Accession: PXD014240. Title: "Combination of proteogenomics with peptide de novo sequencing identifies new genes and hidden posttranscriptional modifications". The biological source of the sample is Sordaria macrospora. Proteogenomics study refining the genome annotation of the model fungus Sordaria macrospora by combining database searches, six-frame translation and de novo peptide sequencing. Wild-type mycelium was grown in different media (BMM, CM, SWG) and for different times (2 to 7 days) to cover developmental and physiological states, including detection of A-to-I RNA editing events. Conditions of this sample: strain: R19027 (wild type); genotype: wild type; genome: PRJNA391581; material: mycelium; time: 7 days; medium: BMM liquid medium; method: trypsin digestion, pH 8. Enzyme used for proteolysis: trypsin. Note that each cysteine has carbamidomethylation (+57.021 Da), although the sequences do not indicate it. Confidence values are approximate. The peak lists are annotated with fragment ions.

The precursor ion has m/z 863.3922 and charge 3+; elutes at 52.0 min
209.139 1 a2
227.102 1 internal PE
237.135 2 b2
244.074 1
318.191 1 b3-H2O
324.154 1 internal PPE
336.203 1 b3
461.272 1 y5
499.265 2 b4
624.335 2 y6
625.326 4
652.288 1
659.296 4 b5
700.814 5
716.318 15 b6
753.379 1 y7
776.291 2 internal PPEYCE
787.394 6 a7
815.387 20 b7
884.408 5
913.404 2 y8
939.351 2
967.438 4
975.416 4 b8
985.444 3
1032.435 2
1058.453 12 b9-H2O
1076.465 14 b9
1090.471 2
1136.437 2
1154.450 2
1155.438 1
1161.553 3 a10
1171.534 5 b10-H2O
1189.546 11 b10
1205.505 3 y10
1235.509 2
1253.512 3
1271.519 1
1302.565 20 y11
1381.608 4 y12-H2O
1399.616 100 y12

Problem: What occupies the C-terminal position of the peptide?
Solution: K = lysine.

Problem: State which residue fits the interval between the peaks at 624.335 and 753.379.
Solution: The match is glutamate (E): gap 129.044, residue mass 129.043.

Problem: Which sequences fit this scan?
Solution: HVVYCGVCTLPPEYCEYGGTVK
ID confidence: almost certain, 98%
Other candidates: -

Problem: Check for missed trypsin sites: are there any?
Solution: No.